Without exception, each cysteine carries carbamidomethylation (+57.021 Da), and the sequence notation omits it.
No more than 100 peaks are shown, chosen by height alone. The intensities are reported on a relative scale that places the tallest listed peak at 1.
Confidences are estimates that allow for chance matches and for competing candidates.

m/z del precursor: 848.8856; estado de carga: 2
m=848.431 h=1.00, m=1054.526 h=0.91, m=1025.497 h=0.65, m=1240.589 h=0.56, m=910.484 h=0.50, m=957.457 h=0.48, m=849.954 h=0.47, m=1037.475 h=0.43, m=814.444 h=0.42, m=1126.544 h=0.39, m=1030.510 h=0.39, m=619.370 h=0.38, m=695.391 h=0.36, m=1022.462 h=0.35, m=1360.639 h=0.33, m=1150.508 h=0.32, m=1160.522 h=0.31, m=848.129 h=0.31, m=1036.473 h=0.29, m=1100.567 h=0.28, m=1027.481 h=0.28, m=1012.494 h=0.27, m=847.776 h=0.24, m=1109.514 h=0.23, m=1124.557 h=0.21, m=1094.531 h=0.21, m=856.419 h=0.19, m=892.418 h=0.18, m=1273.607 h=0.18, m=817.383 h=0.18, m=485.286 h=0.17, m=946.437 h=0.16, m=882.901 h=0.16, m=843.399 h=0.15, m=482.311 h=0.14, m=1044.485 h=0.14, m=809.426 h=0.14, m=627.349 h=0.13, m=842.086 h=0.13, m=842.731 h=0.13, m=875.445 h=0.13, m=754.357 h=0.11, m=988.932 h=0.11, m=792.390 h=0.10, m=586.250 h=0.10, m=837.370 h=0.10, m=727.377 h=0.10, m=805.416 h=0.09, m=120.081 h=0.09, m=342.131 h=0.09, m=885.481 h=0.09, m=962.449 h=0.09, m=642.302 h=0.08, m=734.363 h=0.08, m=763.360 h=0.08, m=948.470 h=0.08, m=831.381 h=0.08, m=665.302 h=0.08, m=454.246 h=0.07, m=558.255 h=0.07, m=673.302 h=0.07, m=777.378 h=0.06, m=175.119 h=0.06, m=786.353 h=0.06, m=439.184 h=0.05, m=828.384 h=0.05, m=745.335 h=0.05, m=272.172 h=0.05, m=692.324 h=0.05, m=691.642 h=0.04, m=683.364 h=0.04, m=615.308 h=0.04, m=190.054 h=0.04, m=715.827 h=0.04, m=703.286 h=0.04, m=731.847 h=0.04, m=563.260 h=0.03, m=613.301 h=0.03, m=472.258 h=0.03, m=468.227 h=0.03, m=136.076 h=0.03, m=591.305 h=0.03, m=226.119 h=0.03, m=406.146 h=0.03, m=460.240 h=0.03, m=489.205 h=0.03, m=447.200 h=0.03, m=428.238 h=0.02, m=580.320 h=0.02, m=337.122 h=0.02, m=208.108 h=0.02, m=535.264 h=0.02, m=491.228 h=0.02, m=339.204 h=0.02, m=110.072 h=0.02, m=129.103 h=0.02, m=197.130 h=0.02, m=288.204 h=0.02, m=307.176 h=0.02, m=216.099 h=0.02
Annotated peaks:
ion	m/z
y9	1126.544
y5	619.370
y11	1360.639
y8	1012.494
y9-17	1109.514
y10	1273.607
y4	482.311
y12^2+	754.357
F immonium	120.081
y1	175.119
y2	272.172
b1	190.054
b3-18	406.146
b2	337.122
H immonium	110.072
Potential peptides:
- [+42.0106]-M[+15.9949]FSFNMFDHPIPR (near certain, 99%)
Mods: acetylation on the N-terminus and oxidation on M1; Precursor error: +1.7 ppm; Matched intensity: 15%; Protein: Ubiquitin recognition factor in ER-associated degradation protein 1 (UFD1, Q92890); Protein positions: 1-13; Species: Homo sapiens; Precursor neutral mass: 1695.757 Da; Residues whose order the peaks leave open: M6-D8, P10-I11

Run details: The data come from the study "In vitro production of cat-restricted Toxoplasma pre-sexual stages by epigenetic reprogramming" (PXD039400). The study's record names Homo sapiens and Toxoplasma gondii RH. Conditions of this sample: strain: RH AP2XII-1 mAID / AP2XI-2 mAID; material: infected human foreskin fibroblast cells; genotype: AP2XII-1 and AP2XI-2 conditional double knockdown (auxin-inducible degron); treatment: indole-3-acetic acid (AP2 depletion); time: 48 h; medium: DMEM with 10% fetal bovine serum. Protein cleavage by trypsin. Spectra were acquired on Q Exactive HF.